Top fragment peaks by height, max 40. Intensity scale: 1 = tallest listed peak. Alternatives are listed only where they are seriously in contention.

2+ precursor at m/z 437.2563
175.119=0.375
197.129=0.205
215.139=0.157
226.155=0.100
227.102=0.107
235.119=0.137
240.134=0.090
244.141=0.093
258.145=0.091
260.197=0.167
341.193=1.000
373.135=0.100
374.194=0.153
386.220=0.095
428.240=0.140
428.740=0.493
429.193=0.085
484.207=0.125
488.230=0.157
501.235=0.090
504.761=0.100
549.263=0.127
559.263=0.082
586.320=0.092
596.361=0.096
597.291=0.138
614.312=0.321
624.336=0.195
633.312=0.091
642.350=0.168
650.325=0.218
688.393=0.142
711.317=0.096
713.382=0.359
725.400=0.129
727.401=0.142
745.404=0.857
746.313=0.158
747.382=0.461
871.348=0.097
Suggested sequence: KGGEEILK
ID confidence: confident, 98%
Formula: C38H68N10O13
Calculated mass: 872.4967 Da
Explained intensity: 33%
Bond coverage: 5 of 7
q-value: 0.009
Protein: Porphobilinogen deaminase (hemC, O66621)
Neutral mass: 872.498 Da
Stretches of unproven order: G3-E5
Fragment ions:
175.119=0.375 ?
197.129=0.205 ?
215.139=0.157 ?
226.155=0.100 ?
227.102=0.107 ?
235.119=0.137 ?
240.134=0.090 ?
244.141=0.093 ?
258.145=0.091 ?
260.197=0.167 y2
341.193=1.000 ?
373.135=0.100 int GGEE
374.194=0.153 ?
386.220=0.095 ?
428.240=0.140 ?
428.740=0.493 prec-NH3(2+)
429.193=0.085 ?
484.207=0.125 b5-NH3
488.230=0.157 ?
501.235=0.090 b5
504.761=0.100 ?
549.263=0.127 ?
559.263=0.082 ?
586.320=0.092 a6
596.361=0.096 ?
597.291=0.138 b6-NH3
614.312=0.321 b6
624.336=0.195 ?
633.312=0.091 ?
642.350=0.168 ?
650.325=0.218 ?
688.393=0.142 y6
711.317=0.096 ?
713.382=0.359 ?
725.400=0.129 ?
727.401=0.142 b7
745.404=0.857 y7
746.313=0.158 ?
747.382=0.461 ?
871.348=0.097 ?

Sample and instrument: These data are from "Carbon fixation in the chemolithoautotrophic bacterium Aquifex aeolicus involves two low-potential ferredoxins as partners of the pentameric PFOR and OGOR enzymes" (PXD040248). The sample analysed here came from Aquifex aeolicus. Sample details: strain: VF5; material: cells; medium: SME mineral medium with thiosulfate under H2/CO2; time: late exponential phase; extract: total protein extract (5% SDS), S-Trap digestion. Protein cleavage by trypsin. These are HCD spectra acquired on Q Exactive.